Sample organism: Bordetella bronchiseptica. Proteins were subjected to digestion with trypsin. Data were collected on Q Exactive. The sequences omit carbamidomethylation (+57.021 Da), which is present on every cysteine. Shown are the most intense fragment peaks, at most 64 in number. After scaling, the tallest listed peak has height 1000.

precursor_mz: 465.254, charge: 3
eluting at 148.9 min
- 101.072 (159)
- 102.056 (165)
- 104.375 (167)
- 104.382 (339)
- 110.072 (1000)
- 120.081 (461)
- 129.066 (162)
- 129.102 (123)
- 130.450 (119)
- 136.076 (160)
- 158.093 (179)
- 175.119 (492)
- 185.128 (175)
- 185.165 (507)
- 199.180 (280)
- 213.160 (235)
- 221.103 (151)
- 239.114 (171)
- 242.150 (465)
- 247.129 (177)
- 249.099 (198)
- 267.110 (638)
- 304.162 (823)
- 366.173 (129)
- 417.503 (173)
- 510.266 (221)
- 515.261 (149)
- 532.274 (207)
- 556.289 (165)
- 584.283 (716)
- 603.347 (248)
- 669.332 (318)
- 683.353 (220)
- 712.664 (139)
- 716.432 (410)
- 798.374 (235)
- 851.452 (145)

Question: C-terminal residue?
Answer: R = arginine.

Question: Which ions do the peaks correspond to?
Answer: 110.072 imm. H; 304.162 y2; 175.119 y1; 242.150 b3; 669.332 y5; 798.374 y6; 532.274 y4; 158.093 y1-NH3; 102.056 imm. E; 129.066 b2; 101.072 a2

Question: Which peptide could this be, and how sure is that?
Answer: GAILAGLEHLDER
Confidence: 99%
Lower-ranked matches: n/a

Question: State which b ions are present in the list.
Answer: b2 and b3.

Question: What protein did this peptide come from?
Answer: PF12447 family protein (L490_4310, A0ABR4RJ94), residues 440 to 452.

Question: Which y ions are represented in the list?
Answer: y1, y2, y4, y5 and y6.